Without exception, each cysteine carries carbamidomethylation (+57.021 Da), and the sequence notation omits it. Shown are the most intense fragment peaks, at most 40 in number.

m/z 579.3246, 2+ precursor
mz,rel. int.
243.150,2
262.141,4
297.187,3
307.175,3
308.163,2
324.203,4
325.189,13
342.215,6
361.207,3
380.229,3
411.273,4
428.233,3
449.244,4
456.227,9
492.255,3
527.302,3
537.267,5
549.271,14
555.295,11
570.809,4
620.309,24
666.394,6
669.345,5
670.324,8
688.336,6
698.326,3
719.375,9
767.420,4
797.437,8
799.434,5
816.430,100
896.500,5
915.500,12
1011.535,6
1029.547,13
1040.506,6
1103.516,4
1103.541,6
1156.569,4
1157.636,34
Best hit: KNVPVAGMVDK
Estimated confidence: firm
Chemical formula: C50H88N14O15S; Calculated monoisotopic mass: 1156.6274 Da; Precursor mass error: +6.2 ppm; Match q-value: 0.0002; Observed mass: 1156.635 Da; Residues the ladder does not order: none
Annotated peaks: 816.430 = y8 | 1157.636 = parent | 620.309 = y6 | 549.271 = y5 | 325.189 = b3-17 | 1029.547 = y10 | 915.500 = y9 | 555.295 = int. PVAGMV | 719.375 = y7 | 456.227 = int. PVAGM | 797.437 = b8 | 342.215 = b3 | 666.394 = b7 | 1011.535 = b10 | 896.500 = b9 | 324.203 = b3-18 | 570.809 = parent-17^2 | 262.141 = y2 | 449.244 = y9-18^2 | 361.207 = y3 | 492.255 = y4

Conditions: Digest: trypsin. Mass spectrometer: timsTOF Pro.